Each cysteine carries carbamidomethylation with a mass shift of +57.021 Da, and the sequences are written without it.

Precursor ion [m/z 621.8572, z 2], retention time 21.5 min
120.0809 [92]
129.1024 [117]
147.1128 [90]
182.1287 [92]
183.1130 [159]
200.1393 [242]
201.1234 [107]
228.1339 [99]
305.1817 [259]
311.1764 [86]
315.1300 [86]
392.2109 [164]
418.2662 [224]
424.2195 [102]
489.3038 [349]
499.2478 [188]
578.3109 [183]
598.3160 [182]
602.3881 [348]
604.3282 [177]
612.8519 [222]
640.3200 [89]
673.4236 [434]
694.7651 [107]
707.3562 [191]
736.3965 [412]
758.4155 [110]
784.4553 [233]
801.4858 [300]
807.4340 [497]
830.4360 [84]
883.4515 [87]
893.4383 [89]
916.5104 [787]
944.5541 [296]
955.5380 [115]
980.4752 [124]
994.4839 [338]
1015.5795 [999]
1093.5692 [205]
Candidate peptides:
- QVVDQALAISAK: confident, 99%
Chemical formula: C54H95N15O18; Calculated mass: 1241.6980 Da; Mass error: +1.5 ppm; Source protein: Acetyl-coenzyme A synthetase (PPAR00522_LOCUS11893, A0A6U0VSC6); Neutral mass: 1241.700 Da; Order taken from the database: Q1-V2, S10-A11
Fragment matches: y1-H2O+ = 129.1024; y1+ = 147.1128; a2+ = 200.1393; y2-NH3+ = 201.1234; b2+ = 228.1339; y3+ = 305.1817; DQA internal = 315.1300; y4+ = 418.2662; b4-H2O+ = 424.2195; y5+ = 489.3038; y6+ = 602.3881; precursor-H2O++ = 612.8519; y7+ = 673.4236; b7-H2O+ = 736.3965; y8-NH3+ = 784.4553; y8+ = 801.4858; b8-H2O+ = 807.4340; y9+ = 916.5104; y10+ = 1015.5795
Further peaks fit a co-eluting peptide: KLGANHFVTWESVTSGK, charge 3, m/z 620.99; its peaks: y4+ = 392.2109; y6+ = 578.3109; y7+ = 707.3562; y8+ = 893.4383; y9+ = 994.4839

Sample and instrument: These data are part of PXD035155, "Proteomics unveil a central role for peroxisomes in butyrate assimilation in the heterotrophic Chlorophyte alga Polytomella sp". The sample was prepared from Polytomella sp. SAG 198.80. Experimental condition: strain: SAG 198.80; material: cells; medium: HBP medium with butyrate (1 gC/L); time: exponential growth phase. Proteins were subjected to digestion with trypsin. For these measurements the instrument was Q Exactive HF.